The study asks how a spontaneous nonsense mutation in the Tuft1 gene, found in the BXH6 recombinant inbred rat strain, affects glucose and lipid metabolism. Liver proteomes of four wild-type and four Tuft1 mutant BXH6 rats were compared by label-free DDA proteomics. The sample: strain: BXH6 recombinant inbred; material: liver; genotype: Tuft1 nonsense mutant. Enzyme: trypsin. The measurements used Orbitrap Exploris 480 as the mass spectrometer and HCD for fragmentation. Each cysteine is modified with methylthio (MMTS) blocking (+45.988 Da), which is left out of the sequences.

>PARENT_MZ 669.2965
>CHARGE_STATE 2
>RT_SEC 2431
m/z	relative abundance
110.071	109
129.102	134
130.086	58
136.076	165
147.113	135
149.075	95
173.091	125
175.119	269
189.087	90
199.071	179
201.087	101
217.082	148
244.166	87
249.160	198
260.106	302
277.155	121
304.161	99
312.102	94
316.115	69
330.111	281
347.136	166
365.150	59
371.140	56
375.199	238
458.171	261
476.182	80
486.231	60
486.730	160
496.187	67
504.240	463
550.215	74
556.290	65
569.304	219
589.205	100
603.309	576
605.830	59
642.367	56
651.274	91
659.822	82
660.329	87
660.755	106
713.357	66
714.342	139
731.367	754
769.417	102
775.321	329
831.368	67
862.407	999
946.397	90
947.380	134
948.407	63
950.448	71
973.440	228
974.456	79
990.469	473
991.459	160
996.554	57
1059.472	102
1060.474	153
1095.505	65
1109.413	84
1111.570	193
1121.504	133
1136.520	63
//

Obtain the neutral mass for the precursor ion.
It comes to 1336.578 Da, via (m/z − 1.00728) × 2.

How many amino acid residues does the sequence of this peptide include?
Residue count: 11.

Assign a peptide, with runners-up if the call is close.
{"ESMQMQVEAER": "99%"}

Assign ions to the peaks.
  862.407 y7
  731.367 y6
  603.309 y5
  990.469 y8
  504.240 y4
  260.106 int. MQ
  330.111 b3-H2O
  175.119 y1
  458.171 b4-H2O
  375.199 y3
  973.440 y8-NH3
  199.071 b2-H2O
  347.136 int. SMQ
  486.730 y8-H2O++
  217.082 b2
  714.342 y6-NH3
  1121.504 y9
  173.091 int. EA-CO
  201.087 int. EA
  589.205 b5-H2O
  304.161 y2
  189.087 a2
  476.182 b4
  713.357 y6-H2O
  486.231 y4-H2O